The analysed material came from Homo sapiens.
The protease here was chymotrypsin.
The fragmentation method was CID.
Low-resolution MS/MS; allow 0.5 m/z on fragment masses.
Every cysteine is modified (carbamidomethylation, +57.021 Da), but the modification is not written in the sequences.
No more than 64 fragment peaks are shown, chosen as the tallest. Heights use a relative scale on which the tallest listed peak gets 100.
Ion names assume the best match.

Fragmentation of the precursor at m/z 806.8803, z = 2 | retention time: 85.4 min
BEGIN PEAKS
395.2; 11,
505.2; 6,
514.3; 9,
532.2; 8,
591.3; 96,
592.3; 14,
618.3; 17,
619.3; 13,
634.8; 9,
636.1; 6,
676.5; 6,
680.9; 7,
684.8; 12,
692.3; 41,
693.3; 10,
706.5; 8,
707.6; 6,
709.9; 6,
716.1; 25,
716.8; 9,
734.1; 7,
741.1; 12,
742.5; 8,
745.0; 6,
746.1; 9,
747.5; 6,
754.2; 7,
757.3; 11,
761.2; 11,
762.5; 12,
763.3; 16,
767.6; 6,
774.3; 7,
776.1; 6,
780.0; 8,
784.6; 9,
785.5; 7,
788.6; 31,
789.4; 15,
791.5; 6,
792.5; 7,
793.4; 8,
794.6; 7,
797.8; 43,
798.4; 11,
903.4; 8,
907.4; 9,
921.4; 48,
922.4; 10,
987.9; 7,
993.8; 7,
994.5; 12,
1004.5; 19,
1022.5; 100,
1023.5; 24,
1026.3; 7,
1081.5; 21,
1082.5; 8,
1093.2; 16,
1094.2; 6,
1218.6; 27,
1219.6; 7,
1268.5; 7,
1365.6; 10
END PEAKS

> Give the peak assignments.
y3 (395.2); y5 (591.3); y6 (692.3); y7 (763.3); y9 (907.4); y10 (994.5); y11 (1081.5); b5 (532.2); b6 (619.3); b7 (706.5); b8 (793.4); b10 (921.4); b11 (1022.5); b13 (1218.6); b14 (1365.6); b5-H2O (514.3); b10-H2O (903.4); b11-H2O (1004.5); precursor-H2O^2+ (797.8); y5 13C (592.3); y6 13C (693.3); b10 13C (922.4); b11 13C (1023.5); y11 13C (1082.5); b13 13C (1219.6)

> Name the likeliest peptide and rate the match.
  AYPSISSSGATPVFDN | 99%

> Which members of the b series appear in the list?
b5, b6, b7, b8, b10, b11, b13 and b14.

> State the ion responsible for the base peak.
The peak at m/z 1022.5 comes from b11, that is, the first 11 residues (AYPSISSSGAT), charge 1+.

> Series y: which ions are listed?
y3, y5, y6, y7, y9, y10 and y11.

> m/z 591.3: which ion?
m/z 591.3: y5, the last 5 residues (PVFDN), charge 1+.